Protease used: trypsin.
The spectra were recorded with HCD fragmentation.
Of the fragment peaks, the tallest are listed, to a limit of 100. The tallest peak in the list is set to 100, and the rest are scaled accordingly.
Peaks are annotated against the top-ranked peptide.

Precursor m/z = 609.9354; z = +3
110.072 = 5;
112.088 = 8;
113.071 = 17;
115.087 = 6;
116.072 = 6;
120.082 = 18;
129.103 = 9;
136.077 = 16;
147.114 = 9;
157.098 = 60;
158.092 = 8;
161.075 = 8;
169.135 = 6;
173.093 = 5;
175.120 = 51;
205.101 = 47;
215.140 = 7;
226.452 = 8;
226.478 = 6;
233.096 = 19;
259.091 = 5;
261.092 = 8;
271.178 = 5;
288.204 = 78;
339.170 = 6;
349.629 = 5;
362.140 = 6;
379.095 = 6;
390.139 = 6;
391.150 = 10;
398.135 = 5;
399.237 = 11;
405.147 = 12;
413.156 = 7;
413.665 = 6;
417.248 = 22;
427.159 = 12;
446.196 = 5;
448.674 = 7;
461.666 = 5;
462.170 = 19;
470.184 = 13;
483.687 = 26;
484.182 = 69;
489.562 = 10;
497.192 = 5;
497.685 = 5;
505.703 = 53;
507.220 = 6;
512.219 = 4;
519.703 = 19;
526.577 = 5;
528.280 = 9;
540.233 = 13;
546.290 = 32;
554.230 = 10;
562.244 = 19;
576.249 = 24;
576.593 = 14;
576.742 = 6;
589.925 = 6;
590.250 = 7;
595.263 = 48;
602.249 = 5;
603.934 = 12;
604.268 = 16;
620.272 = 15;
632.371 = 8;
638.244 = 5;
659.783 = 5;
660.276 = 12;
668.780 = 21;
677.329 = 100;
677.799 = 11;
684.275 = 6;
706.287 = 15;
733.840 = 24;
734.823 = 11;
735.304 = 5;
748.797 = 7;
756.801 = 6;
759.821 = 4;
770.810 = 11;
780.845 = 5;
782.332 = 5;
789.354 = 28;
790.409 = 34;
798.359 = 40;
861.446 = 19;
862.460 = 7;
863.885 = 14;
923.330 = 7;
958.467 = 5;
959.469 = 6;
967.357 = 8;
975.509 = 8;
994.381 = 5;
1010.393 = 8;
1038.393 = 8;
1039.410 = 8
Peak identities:
175.120 y1
288.204 y2
417.248 y3
546.290 y4
677.329 y5
339.170 y5++
790.409 y6
861.446 y7
620.272 y10++
733.840 y12++
489.562 y12+++
798.359 y13++
863.885 y14++
233.096 b2
362.140 b3
967.357 b8
1038.393 b9
158.092 y1-NH3
271.178 y2-NH3
399.237 y3-H2O
528.280 y4-H2O
958.467 y8-NH3
668.780 y11-NH3++
789.354 y13-H2O++
205.101 a2
1010.393 a9
603.934 parent-H2O+++
604.268 parent-NH3+++
259.091 internal-EE
261.092 internal-ME
379.095 internal-NPE[Cation:Ca]
112.088 immonium R-NH3
Candidate: TMEINPENAIMEELR with a calcium ion in place of two protons (+37.947 Da) (unlocalised) (prob. 90%)
Observed mass: 1826.784 Da